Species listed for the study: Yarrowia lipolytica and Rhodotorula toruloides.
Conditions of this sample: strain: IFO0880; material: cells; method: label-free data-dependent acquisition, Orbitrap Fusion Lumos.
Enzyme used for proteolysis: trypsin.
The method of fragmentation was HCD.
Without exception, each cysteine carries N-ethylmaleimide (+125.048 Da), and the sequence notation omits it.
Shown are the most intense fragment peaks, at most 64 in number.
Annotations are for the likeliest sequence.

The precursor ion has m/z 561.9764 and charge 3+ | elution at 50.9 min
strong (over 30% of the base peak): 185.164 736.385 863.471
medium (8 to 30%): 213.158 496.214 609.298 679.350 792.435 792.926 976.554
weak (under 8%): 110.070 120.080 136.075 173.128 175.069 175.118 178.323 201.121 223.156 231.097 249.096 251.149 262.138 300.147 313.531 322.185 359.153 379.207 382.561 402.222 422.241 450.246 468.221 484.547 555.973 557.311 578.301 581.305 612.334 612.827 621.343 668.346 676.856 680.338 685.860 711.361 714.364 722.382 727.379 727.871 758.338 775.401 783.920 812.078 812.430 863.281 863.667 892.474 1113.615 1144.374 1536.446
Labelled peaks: 175.118 = y1 +R; 322.185 = y2 +F; 450.246 = y3 +Q; 578.301 = y4 +Q; 679.350 = y5 +T; 792.435 = y6 +L; 863.471 = y7 +A; 976.554 = y8 +I; 1113.615 = y9 +H; 557.311 = y9 2+; 621.343 = y10 2+ +Q; 685.860 = y11 2+ +E; 736.385 = y12 2+ +T; 792.926 = y13 2+ +I; 213.158 = b2 +VI; 775.401 = y6-NH3; 612.334 = y10-H2O 2+; 612.827 = y10-NH3 2+; 676.856 = y11-H2O 2+; 727.379 = y12-H2O 2+; 727.871 = y12-NH3 2+; 783.920 = y13-H2O 2+; 402.222 = b7-H2O 2+; 185.164 = a2; 555.973 = p-H2O 3+; 223.156 = internal HI-CO; 231.097 = internal TE; 251.149 = internal HI; 359.153 = internal TEQ; 379.207 = internal QHI; 496.214 = internal TEQH; 110.070 = immonium H; 120.080 = immonium F
Peptide matches:
1) VITEQHIALTQQFR [99%]
Mass error: -1.8 ppm; Intensity explained: 85%; Precursor neutral mass: 1682.907 Da; Order not shown by the fragments: none